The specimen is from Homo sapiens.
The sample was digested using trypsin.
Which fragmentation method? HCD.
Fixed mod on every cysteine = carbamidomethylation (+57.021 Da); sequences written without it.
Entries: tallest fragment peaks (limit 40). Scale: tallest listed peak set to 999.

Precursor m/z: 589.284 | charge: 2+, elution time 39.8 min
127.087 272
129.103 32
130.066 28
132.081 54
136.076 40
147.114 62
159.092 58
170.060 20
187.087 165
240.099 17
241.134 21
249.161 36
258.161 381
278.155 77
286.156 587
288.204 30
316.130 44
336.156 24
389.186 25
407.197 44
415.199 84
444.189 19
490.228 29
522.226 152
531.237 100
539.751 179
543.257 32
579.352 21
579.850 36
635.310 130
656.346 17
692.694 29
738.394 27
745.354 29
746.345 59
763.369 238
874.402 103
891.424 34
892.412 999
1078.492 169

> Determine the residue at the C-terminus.
It is lysine (K).

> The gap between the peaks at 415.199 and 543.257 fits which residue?
Measured gap 128.058 versus residue mass 128.059: a match to glutamine (Q).

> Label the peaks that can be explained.
147.11 is y1, 278.16 is y2, 407.20 is y3, 522.23 is y4, 635.31 is y5, 763.37 is y6, 892.41 is y7, 1078.49 is y8, 539.75 is y8 2+, 286.16 is b2, 415.20 is b3, 543.26 is b4, 656.35 is b5, 129.10 is y1-H2O, 389.19 is y3-H2O, 745.35 is y6-H2O, 746.35 is y6-NH3, 874.40 is y7-H2O, 531.24 is y8-NH3 2+, 258.16 is a2, 316.13 is int WE, 444.19 is int WEQ, 159.09 is Imm-W

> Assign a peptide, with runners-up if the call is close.
VWEQIDQ[Deamidated]MK
Conf.: 99%
Competing matches: none close

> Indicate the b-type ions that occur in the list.
b2, b3, b4 and b5.